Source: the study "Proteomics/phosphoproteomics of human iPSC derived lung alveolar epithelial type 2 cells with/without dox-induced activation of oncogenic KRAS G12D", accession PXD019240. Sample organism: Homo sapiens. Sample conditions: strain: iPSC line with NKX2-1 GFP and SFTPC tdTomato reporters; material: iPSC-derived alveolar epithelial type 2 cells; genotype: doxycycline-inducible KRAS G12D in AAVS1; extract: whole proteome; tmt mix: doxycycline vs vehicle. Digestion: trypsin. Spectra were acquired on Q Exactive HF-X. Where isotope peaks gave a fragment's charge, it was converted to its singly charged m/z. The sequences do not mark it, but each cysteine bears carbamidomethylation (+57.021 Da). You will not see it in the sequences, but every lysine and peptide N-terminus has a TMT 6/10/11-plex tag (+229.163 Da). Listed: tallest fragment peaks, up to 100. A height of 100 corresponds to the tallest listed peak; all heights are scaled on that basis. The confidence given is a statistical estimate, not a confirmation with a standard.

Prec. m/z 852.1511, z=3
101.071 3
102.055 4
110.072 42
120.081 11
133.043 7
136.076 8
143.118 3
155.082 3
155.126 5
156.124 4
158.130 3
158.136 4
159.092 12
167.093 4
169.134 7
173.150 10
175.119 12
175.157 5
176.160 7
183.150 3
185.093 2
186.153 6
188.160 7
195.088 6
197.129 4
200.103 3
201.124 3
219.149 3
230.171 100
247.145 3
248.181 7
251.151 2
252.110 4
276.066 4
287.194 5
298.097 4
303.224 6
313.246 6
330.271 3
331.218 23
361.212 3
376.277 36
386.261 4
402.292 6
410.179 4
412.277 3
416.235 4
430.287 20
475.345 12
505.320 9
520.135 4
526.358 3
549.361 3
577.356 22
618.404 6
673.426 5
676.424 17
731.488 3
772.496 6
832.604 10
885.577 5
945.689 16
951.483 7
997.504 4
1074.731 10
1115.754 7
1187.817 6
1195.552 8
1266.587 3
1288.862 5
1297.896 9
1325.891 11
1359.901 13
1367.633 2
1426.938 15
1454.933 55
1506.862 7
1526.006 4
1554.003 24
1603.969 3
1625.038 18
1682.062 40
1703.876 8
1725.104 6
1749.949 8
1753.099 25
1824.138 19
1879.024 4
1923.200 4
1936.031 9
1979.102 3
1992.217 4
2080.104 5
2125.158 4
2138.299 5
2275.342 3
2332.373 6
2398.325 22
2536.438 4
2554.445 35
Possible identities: {"TVFVCDEDATLELKVK": "very strong"}
Mods: only the fixed ones
Calculated mass: 2553.4333 Da
Matched intensity: 41%
Neutral mass: 2553.431 Da
Order not fixed by the main ion series: C5-D6, E7-D8
Matched peaks: Imm-E at 102.055, Imm-F at 120.081, Imm-C(cam) at 133.043, intact tag at 230.171, a1 at 303.224, b1 at 331.218, y1 at 376.277, a2 at 402.292, b2-H2O at 412.277, b2 at 430.287, y2 at 475.345, internal CDED at 520.135, a3 at 549.361, b3 at 577.356, b4 at 676.424, y3 at 832.604, y4 at 945.689, b6 at 951.483, y5 at 1074.731, y6 at 1187.817, b8 at 1195.552, b9 at 1266.587, y7 at 1288.862, y8 at 1359.901, b10 at 1367.633, y10 at 1603.969, y12 at 1879.024, b14 at 2080.104, y14 at 2125.158, precursor at 2554.445